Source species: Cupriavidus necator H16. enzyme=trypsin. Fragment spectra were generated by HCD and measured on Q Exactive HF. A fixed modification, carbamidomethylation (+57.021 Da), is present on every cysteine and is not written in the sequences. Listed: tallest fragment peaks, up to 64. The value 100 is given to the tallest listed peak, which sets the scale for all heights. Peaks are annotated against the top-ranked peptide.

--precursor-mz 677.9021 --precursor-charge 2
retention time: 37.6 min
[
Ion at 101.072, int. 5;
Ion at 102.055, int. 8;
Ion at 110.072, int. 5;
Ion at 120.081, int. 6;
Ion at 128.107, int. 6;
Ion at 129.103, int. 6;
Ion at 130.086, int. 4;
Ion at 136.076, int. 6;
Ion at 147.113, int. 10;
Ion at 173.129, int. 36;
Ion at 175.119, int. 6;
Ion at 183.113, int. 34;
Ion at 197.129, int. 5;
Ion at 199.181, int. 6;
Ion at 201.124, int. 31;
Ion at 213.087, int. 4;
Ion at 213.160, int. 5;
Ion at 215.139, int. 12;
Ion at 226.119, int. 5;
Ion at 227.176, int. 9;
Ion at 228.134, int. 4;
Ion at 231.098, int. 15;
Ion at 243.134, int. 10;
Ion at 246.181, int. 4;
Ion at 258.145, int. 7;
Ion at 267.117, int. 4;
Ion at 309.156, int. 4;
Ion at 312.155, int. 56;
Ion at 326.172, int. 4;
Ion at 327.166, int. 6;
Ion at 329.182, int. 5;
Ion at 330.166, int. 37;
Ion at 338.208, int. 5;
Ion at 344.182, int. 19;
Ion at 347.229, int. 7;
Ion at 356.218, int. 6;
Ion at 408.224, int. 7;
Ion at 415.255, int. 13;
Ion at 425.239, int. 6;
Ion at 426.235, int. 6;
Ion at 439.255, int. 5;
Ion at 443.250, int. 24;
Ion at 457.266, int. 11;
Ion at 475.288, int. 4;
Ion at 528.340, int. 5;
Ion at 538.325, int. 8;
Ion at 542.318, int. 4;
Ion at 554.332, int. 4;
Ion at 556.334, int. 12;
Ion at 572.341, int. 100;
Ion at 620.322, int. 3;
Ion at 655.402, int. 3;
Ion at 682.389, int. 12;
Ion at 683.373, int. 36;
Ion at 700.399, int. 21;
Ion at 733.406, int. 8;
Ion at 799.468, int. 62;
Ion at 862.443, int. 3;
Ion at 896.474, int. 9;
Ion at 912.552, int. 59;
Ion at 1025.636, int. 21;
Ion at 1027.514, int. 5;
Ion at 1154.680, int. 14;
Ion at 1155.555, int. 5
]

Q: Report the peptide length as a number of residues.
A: Length: 13 residues.

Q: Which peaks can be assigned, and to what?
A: Q immonium at 101.072, E immonium at 102.055, y1-H2O at 129.103, y1-NH3 at 130.086, y1 at 147.113, a2 at 173.129, b2-H2O at 183.113, internal IL-CO at 199.181, b2 at 201.124, internal TE-H2O at 213.087, internal LV at 213.160, internal EI-CO at 215.139, internal QP at 226.119, internal IL at 227.176, internal VQ at 228.134, internal TE at 231.098, internal EI at 243.134, y2 at 246.181, b3-H2O at 312.155, internal TEI-H2O at 326.172, internal PGAT at 327.166, internal GATV at 329.182, b3 at 330.166, internal EIL-H2O at 338.208, internal TEI at 344.182, y3 at 347.229, internal EIL at 356.218, a4 at 415.255, b4-H2O at 425.239, internal PGATV at 426.235, b4 at 443.250, internal TEIL at 457.266, y5 at 475.288, a5 at 528.340, b5-H2O at 538.325, y6-H2O at 554.332, b5 at 556.334, y6 at 572.341, b6 at 655.402, y7-H2O at 682.389, y7-NH3 at 683.373, y7 at 700.399, y8 at 799.468, y9 at 912.552, y10 at 1025.636, y11 at 1154.680

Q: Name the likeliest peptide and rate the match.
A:
#1 VTEILVQPGATVK: 0.99

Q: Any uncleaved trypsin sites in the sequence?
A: None were missed.

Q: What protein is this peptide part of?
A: Cation/multidrug efflux system, mebrane-fusion component (acrA8, Q0K3P5), residues 95 to 107.